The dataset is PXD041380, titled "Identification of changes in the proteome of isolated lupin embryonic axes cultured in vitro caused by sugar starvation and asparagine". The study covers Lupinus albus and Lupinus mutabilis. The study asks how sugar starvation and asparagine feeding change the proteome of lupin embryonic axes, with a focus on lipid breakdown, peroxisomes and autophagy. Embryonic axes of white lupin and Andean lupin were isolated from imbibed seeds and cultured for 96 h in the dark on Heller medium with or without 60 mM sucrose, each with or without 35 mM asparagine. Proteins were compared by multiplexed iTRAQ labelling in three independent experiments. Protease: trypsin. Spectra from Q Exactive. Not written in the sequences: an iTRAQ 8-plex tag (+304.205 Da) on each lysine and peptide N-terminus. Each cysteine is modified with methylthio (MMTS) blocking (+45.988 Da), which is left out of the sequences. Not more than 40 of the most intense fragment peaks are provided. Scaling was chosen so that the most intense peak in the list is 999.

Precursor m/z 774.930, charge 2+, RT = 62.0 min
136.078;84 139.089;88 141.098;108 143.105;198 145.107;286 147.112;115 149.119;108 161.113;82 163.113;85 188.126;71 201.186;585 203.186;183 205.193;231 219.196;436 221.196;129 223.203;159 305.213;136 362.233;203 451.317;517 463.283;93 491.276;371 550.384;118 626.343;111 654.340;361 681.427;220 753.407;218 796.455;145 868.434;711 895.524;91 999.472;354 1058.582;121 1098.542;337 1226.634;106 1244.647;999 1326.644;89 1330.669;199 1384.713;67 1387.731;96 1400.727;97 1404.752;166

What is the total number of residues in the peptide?
It has 8 residues.

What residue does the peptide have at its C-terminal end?
Lysine (K).

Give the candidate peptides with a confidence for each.
* GEYVDMVK: 0.99

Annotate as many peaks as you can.
b5 (868.434), y1 (451.317), b2 (491.276), b3 (654.340), b6 (999.472), b7 (1098.542), y3 (681.427), b4 (753.407), b1 (362.233), y4 (796.455), tag ion (305.213), y6 (1058.582), y2 (550.384), a3 (626.343), a2 (463.283), y5 (895.524)

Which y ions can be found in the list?
y1, y2, y3, y4, y5 and y6.

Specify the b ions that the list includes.
b1, b2, b3, b4, b5, b6 and b7.